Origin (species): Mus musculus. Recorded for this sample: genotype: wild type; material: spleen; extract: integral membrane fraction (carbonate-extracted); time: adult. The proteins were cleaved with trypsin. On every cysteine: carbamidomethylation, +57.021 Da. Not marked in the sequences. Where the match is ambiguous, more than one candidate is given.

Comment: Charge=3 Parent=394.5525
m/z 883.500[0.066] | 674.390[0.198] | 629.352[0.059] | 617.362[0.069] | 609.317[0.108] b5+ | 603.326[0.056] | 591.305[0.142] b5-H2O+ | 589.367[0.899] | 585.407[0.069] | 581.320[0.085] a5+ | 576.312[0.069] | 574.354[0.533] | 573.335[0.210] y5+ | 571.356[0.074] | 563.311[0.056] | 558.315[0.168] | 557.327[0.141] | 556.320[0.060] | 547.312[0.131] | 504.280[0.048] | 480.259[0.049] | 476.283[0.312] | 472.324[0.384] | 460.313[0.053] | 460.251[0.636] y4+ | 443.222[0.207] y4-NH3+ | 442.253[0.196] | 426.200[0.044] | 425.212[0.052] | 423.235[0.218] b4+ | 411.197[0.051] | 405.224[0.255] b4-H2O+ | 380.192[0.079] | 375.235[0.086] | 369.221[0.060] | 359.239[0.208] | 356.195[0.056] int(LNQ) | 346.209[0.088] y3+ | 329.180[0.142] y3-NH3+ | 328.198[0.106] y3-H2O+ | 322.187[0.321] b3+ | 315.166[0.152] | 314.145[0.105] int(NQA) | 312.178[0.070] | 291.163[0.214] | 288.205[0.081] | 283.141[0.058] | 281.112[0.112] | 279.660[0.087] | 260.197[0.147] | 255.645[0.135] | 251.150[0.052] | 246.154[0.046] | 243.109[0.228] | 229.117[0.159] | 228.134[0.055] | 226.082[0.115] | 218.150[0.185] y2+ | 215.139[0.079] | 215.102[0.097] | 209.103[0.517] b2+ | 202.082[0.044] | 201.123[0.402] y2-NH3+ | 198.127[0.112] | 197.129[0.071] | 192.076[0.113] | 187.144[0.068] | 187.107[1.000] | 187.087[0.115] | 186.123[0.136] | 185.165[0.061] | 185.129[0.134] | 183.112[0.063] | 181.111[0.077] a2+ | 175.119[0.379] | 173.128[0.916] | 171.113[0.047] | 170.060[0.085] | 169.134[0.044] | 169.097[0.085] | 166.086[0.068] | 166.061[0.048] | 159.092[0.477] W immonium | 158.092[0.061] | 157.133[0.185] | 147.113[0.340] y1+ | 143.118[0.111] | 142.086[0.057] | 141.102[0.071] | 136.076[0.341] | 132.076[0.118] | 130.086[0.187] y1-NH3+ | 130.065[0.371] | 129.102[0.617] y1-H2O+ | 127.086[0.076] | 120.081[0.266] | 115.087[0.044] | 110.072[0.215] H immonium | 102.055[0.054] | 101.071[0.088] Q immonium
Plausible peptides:
* AHLTWLNQAK, 0.99
Mods: none
Elemental formula: C54H84N16O14
Calculated monoisotopic mass: 1180.6353 Da
Precursor mass error: +0.3 ppm
Cleavages seen: 8 of 9
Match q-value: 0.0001
Source protein: Ecto-ADP-ribosyltransferase 4 (Art4, Q9CRA0)
Order taken from the database: A1-H2